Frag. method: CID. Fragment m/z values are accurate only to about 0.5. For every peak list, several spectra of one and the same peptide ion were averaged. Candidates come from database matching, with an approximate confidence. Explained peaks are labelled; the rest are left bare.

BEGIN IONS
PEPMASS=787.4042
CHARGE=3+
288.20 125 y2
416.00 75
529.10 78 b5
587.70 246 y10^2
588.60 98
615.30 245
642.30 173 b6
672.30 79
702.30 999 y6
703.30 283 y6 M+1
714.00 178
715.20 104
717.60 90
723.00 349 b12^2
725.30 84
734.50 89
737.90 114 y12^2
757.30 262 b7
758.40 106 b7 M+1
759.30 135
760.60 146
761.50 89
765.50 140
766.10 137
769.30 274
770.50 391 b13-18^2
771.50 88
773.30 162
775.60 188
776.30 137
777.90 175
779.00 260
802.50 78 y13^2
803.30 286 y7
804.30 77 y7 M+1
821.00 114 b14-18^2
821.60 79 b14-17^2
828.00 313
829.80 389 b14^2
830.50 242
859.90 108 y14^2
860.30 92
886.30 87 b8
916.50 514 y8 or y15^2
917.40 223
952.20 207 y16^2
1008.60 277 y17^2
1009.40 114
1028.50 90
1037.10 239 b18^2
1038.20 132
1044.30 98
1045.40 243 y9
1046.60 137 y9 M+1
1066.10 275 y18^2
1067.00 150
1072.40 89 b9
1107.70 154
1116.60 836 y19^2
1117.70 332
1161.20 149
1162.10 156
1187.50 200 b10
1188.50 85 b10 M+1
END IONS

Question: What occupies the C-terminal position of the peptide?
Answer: R, arginine.

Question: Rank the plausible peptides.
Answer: KTDLALDEWDKEITPSTELR 0.99

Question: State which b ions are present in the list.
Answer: b5, b6, b7, b8, b9, b10, b12, b14 and b18.